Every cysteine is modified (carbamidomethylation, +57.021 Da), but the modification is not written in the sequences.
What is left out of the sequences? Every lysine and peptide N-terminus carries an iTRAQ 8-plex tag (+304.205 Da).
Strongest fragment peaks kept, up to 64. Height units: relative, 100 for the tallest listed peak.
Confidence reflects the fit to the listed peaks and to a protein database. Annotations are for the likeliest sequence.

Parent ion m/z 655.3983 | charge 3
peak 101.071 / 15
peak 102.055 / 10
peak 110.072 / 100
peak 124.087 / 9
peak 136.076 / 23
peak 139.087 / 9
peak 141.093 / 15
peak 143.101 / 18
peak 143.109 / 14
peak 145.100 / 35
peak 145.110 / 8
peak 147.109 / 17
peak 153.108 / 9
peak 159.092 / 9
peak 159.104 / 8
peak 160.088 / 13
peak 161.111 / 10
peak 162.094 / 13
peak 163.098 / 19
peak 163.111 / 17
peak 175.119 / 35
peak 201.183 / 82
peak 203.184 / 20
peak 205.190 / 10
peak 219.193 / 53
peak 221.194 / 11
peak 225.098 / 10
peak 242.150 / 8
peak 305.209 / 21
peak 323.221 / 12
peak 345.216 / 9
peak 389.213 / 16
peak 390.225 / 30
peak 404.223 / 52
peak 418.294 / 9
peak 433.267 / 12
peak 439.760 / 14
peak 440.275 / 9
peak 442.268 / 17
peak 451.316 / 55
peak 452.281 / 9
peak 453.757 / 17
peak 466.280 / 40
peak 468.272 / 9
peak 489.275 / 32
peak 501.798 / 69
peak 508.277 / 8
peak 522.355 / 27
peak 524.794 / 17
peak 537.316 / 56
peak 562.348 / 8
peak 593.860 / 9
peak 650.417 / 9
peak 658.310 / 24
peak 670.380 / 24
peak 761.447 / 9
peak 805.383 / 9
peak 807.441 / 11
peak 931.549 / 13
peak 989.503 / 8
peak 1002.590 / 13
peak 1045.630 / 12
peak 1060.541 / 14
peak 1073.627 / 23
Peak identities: 101.071 = imm Q, 102.055 = imm E, 345.216 = b3^2+, 451.316 = y1, 466.280 = b5^2+, 501.798 = b6^2+, 522.355 = y2, 537.316 = b7^2+, 593.860 = b8^2+, 650.417 = y3, 761.447 = y4-NH3, 931.549 = b5, 1002.590 = b6, 1045.630 = a7, 1073.627 = b7
Putative IDs:
* RVELEAALQQAK - 0.99
Elemental formula: C72[13C]14H150N24[15N]2O25 | Theoretical neutral mass: 1963.1676 Da | Precursor error: +2.8 ppm | Intensity explained: 28% | Backbone bonds with an ion: 8 of 11 | Protein match: Keratin, type II cytoskeletal 4 (KRT4, P19013) | Residues: 401-412 | Protein's organism: Homo sapiens | Precursor neutral mass: 1963.173 Da | Order not shown by the fragments: R1-E3, L4-E5

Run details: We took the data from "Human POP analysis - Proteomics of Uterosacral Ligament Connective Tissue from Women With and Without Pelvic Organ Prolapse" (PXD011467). Organism of origin: Homo sapiens. Digestion was done with trypsin. Measured on Q Exactive.